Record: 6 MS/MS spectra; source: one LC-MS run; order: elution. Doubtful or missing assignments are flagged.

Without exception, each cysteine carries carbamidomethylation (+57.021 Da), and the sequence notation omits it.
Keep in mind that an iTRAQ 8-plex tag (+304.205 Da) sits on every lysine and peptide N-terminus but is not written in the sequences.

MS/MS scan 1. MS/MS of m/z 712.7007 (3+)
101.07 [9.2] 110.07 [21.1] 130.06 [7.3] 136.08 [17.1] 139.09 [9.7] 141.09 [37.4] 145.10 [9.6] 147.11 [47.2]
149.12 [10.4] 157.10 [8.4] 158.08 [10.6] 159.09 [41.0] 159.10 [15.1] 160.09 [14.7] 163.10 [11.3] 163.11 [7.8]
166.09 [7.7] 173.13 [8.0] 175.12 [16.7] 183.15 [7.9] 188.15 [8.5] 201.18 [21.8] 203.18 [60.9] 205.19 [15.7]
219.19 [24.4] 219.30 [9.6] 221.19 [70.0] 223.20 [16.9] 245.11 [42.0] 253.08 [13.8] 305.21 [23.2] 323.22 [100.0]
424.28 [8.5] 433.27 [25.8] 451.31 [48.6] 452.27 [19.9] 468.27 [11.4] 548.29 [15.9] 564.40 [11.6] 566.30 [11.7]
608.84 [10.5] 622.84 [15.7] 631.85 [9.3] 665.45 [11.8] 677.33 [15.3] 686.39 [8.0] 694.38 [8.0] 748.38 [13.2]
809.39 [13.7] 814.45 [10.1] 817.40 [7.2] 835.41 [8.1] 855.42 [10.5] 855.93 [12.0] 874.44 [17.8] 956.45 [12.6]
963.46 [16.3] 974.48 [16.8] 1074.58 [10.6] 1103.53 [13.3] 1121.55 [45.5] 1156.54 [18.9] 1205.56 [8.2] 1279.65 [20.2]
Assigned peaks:
  451.31 y1
  159.09 W immonium
  305.21 cleaved tag
  1156.54 b8
  136.08 Y immonium
  956.45 b6
  665.45 y3
  564.40 y2
  468.27 b1
  101.07 Q immonium
Rank 1: YGQTSN[Deamidated]AEWETIK
Posterior probability: 50%
Measured neutral mass: 2135.080 Da

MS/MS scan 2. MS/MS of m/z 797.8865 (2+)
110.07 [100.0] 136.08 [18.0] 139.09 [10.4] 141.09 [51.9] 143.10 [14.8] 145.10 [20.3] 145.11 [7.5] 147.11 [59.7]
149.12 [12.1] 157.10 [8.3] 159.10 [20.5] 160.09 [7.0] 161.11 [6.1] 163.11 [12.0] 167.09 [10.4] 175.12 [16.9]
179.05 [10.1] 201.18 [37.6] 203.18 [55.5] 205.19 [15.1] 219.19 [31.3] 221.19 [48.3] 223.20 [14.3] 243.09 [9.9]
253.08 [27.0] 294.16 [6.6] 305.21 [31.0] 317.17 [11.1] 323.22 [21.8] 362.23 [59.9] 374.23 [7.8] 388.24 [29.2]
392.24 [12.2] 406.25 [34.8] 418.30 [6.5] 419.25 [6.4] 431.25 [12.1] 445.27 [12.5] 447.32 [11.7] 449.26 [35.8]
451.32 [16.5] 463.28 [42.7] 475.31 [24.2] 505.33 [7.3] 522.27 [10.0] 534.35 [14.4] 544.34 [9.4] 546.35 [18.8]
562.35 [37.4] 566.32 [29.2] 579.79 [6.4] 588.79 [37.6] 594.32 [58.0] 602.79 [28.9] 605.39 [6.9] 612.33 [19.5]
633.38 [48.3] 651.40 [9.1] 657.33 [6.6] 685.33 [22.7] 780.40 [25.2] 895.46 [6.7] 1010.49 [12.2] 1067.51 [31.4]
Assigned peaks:
  110.07 H immonium
  1067.51 b7
  602.79 b8++
  685.33 b3
  136.08 Y immonium
  1010.49 b6
  179.05 y1
  522.27 b2
  895.46 b5
  657.33 a3
  294.16 int GHV
Rank 1: GCYPLDGHVLC
Posterior probability: 80%
Measured neutral mass: 1593.758 Da

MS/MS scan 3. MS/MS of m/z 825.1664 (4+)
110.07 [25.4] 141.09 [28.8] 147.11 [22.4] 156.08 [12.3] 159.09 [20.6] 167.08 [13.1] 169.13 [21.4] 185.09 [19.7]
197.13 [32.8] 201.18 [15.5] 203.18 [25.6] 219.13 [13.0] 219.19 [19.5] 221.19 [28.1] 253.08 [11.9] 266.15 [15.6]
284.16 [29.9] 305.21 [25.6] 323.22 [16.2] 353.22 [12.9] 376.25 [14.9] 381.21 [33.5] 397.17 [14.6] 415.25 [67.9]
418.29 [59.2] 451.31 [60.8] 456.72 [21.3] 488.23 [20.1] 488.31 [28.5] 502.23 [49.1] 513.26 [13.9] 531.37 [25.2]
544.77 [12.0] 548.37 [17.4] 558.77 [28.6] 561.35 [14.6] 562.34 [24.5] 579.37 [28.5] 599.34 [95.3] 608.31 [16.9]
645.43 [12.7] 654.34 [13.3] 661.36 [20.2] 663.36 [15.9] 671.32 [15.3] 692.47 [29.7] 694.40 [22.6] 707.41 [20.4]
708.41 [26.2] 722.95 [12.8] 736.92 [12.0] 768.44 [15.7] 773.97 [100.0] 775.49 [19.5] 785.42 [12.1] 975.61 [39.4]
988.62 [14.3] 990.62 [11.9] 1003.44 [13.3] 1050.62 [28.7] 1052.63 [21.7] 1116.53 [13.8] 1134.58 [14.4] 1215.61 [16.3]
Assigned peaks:
  451.31 y1
  502.23 b7++
  975.61 y6
  284.16 int PSV
  692.47 y3
  558.77 b8++
  488.31 y6++
  579.37 y2
  110.07 H immonium
  562.34 y2-NH3
  159.09 W immonium
  608.31 b9++
  1215.61 b9
  266.15 int PSV-H2O
  671.32 b11-H2O++
  1116.53 b8
  1003.44 b7
Rank 1: HAASGDCIVSGWGTTSEGGSTPSVLQK
Posterior probability: 90%
PTMs: only the fixed ones
Mass error: -5.8 ppm
Measured neutral mass: 3296.636 Da
Order taken from the database: H1-C7, S10-T21, P22-V24

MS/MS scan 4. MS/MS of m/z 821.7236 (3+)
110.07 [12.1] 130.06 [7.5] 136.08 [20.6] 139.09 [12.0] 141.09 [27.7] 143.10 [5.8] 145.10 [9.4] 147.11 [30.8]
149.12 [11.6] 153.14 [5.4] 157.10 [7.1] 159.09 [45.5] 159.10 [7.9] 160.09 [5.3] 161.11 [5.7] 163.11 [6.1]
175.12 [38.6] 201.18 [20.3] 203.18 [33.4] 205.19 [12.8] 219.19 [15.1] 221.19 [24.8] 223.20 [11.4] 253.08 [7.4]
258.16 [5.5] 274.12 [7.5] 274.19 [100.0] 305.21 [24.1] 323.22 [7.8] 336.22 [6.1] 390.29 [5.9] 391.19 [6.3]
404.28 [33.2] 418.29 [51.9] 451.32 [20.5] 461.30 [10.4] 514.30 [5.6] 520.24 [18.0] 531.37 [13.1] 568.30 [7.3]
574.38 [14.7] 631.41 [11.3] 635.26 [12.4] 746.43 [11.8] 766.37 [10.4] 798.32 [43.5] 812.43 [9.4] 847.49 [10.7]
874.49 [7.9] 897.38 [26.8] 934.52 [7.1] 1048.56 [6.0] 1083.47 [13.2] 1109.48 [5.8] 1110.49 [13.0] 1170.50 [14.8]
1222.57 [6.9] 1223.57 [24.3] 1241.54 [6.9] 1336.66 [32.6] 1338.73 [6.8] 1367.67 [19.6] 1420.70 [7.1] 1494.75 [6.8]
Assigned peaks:
  159.09 W immonium
  798.32 y6
  175.12 y1
  404.28 b1
  897.38 y7
  136.08 Y immonium
  520.24 y4
  1170.50 y9
  574.38 b3
  1083.47 y8
  635.26 y5
  746.43 b5
  631.41 b4
  847.49 b6
  461.30 b2
  934.52 b7
  1241.54 y10
  391.19 y3
  1048.56 b8
Rank 1: VGLGN[Deamidated]TSNSSASWVYDESER
Posterior probability: 99%
PTMs: deamidation on N5
Mass error: -0.6 ppm
Measured neutral mass: 2462.149 Da
Order taken from the database: S18-E19

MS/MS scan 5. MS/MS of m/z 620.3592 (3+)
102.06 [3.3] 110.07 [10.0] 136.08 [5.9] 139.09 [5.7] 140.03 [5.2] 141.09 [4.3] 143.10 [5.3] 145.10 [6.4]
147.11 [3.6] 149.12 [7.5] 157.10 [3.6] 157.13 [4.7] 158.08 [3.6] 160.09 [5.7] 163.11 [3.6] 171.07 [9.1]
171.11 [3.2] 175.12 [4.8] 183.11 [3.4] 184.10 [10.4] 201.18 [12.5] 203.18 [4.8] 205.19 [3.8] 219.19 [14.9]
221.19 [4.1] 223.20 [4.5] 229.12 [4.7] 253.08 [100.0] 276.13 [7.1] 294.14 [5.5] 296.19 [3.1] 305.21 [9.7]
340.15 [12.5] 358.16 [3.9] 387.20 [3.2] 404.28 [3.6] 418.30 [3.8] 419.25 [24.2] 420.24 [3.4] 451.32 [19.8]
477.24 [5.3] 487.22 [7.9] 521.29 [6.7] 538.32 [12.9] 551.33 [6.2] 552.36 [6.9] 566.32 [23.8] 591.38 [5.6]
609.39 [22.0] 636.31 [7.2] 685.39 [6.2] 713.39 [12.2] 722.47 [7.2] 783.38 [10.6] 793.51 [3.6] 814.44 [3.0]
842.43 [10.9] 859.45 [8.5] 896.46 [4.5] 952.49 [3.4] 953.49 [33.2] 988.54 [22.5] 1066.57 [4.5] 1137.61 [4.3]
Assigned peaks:
  953.49 b6
  609.39 y3
  451.32 y1
  783.38 b4
  722.47 y4
  636.31 b3
  552.36 y2
  521.29 b2
  591.38 y3-H2O
  1066.57 b7
  896.46 b5
  1137.61 b8
  793.51 y5
  296.19 y3-H2O++
Rank 1: TN[Deamidated]DFLGIALGTK
Posterior probability: 98%
PTMs: deamidation on N2
Mass error: -5.6 ppm
Measured neutral mass: 1858.056 Da
Order taken from the database: T1-N2

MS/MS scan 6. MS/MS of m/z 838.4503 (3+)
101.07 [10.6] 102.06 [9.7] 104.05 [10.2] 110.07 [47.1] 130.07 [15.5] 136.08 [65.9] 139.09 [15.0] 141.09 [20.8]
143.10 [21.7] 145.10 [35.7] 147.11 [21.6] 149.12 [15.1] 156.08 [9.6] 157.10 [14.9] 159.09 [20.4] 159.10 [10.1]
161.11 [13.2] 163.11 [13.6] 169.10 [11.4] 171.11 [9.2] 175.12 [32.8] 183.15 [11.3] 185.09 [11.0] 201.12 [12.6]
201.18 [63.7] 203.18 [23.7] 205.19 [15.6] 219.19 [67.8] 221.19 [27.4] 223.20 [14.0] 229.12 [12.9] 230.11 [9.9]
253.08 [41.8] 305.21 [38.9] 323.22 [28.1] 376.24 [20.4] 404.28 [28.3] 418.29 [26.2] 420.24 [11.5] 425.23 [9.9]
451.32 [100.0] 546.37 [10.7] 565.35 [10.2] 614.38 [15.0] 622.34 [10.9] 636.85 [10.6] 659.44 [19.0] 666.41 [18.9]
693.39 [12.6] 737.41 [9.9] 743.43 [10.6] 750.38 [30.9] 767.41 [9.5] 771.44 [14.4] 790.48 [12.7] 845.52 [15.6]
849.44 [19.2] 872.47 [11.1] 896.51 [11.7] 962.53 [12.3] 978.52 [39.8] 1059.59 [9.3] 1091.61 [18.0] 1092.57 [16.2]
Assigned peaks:
  451.32 y1
  136.08 Y immonium
  978.52 b7
  404.28 b1
  1091.61 b8
  1092.57 y6
  614.38 y2
  693.39 b4
  872.47 y4
  743.43 y3
  104.05 M immonium
  102.06 E immonium
  767.41 y11++
Rank 1: VM[Oxidation]AAGLDLLGSAGYEEYK picked at isotope +2
Posterior probability: 99%
PTMs: oxidation on M2
Protein match: Ovochymase-2 protein (C7M84_019889, A0A423SDJ5)
Location: 84-101
Measured neutral mass: 2512.329 Da (M+2 peak)
Order taken from the database: M2-A4, G5-D7, L9-A12, G13-Y14

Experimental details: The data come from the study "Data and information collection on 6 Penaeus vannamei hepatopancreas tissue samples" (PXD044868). Taxonomy: Penaeus vannamei. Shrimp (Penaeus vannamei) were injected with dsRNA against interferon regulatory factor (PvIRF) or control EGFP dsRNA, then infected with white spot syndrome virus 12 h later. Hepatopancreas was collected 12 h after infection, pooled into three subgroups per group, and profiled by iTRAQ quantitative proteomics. Digested with trypsin. Note that the instrument was Q Exactive HF.